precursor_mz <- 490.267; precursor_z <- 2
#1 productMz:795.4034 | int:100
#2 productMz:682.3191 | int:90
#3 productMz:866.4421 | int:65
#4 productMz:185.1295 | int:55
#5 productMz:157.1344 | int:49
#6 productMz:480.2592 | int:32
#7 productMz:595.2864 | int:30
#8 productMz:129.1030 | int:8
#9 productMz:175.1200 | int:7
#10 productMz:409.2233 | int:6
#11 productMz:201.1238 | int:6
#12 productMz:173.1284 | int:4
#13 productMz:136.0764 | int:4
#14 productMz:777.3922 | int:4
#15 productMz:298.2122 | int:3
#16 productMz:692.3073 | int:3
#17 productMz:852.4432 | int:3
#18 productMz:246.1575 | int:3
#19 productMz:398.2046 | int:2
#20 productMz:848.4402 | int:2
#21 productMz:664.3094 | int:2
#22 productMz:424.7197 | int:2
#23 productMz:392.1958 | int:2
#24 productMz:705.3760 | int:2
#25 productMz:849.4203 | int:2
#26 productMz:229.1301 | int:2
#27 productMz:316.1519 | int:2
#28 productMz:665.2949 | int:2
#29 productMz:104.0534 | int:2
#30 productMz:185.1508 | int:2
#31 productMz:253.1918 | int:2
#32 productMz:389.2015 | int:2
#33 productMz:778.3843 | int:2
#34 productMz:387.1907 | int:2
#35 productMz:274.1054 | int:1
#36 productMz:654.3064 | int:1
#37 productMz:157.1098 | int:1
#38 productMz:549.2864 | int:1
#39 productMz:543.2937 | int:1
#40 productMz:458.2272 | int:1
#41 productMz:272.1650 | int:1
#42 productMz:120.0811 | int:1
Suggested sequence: IALSDAYAR (confident)
Formula: C43H70N12O14
Calculated monoisotopic mass: 978.5134 Da
Cleavages seen: 8 of 8
Protein match: CRISPR-associated protein Cas10/Cmr2, subtype III-B (DEACI_0433, A0A8S0XCT3)
Organism: Acididesulfobacillus acetoxydans
Precursor neutral mass: 978.519 Da
Order taken from the database: none
Assignments:
175.1200 → y1
246.1575 → y2
409.2233 → y3
480.2592 → y4
595.2864 → y5
682.3191 → y6
795.4034 → y7
398.2046 → y7^2+
866.4421 → y8
185.1295 → b2
298.2122 → b3
157.1098 → y1-18
229.1301 → y2-17
392.1958 → y3-17
664.3094 → y6-18
665.2949 → y6-17
777.3922 → y7-18
778.3843 → y7-17
389.2015 → y7-18^2+
849.4203 → y8-17
424.7197 → y8-18^2+
157.1344 → a2
173.1284 → internal LS-28
201.1238 → internal LS
274.1054 → internal SDA
316.1519 → internal LSD
387.1907 → internal ALSD
136.0764 → immonium Y

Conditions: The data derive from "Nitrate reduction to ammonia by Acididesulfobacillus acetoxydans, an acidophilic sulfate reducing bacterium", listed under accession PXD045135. Organism of origin: Acididesulfobacillus acetoxydans. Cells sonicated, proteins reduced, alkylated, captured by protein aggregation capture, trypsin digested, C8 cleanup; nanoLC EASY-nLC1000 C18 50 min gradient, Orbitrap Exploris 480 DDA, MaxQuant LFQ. Peptides were produced with trypsin as the protease. Fragmentation was carried out by HCD, with Orbitrap Exploris 480 as the instrument.